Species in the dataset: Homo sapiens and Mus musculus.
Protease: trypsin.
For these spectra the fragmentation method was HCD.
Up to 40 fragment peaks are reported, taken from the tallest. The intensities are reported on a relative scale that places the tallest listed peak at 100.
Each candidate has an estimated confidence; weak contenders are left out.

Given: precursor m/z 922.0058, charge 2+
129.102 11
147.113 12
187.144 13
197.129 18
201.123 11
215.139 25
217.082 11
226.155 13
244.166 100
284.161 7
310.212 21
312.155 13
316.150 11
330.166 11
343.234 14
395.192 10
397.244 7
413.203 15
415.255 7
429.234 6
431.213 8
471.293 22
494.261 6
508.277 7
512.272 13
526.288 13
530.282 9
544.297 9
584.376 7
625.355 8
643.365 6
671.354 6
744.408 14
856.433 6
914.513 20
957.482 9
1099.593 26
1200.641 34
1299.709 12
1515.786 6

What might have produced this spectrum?
LTLSEVTGQGLC[Carbamidomethyl]IGAVPK (0.99)

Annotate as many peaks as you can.
m/z 129.10: y1-H2O
m/z 147.11: y1
m/z 187.14: a2
m/z 197.13: b2-H2O
m/z 201.12: int LS
m/z 215.14: b2
m/z 217.08: int SE
m/z 226.16: y2-H2O
m/z 244.17: y2
m/z 310.21: b3-H2O
m/z 312.16: int LSE-H2O
m/z 316.15: int SEV
m/z 330.17: int LSE
m/z 343.23: y3
m/z 397.24: b4-H2O
m/z 415.26: b4
m/z 429.23: int LSEV
m/z 431.21: int TLSE
m/z 471.29: y5
m/z 526.29: b5-H2O
m/z 544.30: b5
m/z 584.38: y6
m/z 625.36: b6-H2O
m/z 643.37: b6
m/z 744.41: b7
m/z 914.51: y9
m/z 1099.59: b11
m/z 1200.64: y12
m/z 1299.71: y13
m/z 1515.79: y15

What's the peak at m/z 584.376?
Ion: y6. m/z: 584.376. Corresponds to the last 6 residues (IGAVPK), charge 1+.

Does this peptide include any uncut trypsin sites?
Zero.

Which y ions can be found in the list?
y1, y2, y3, y5, y6, y9, y12, y13 and y15.

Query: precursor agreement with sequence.
Theoretical m/z = 922.0033, thus error = +2.7 ppm.